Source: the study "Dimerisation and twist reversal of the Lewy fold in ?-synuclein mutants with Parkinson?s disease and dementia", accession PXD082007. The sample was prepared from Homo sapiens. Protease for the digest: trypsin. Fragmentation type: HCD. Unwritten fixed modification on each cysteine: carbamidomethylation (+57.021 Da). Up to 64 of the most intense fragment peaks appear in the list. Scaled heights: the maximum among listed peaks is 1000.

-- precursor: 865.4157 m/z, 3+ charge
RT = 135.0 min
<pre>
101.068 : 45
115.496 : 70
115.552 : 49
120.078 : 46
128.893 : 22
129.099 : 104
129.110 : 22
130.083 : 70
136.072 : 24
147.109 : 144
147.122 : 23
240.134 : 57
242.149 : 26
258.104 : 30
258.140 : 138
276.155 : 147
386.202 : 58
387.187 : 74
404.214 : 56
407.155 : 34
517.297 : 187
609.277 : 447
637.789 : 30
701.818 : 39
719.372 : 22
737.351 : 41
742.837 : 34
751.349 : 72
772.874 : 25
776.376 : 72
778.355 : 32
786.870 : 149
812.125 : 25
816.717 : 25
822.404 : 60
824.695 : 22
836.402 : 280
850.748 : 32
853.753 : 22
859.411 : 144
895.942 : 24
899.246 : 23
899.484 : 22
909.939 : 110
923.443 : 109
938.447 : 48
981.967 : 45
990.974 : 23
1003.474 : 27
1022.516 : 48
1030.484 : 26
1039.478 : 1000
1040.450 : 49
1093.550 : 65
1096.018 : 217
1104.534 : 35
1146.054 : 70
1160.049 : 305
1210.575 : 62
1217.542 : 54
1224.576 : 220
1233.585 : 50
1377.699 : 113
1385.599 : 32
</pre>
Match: CLQRQN(-nh3)RYDGQVAVFGSDLQEK - doubtful; CLQ(-nh3)RQNRYDGQVAVFGSDLQEK - doubtful; CLQRQ(-nh3)NRYDGQVAVFGSDLQEK - doubtful
Too few site-determining ions to place the modification firmly.
Peak identities (top candidate):
276.155	y2 +EK
404.214	y3 +Q
517.297	y4 +L
776.376	y7 +GSD
923.443	y8 +F
1022.516	y9 +V
1093.550	y10 +A
1377.699	y13 +GQV
1217.542	b9
609.277	b9^2+
637.789	b10^2+ +G
701.818	b11^2+ +Q
751.349	b12^2+ +V
786.870	b13^2+ +A
836.402	b14^2+ +V
909.939	b15^2+ +F
938.447	b16^2+ +G
981.967	b17^2+ +S
1039.478	b18^2+ +D
1096.018	b19^2+ +L
1160.049	b20^2+ +Q
1224.576	b21^2+ +E
386.202	y3-H2O
387.187	y3-NH3
1385.599	b11-NH3
742.837	b12-NH3^2+
778.355	b13-NH3^2+
859.411	p-H2O^3+
242.149	int. LQ
407.155	int. FGSD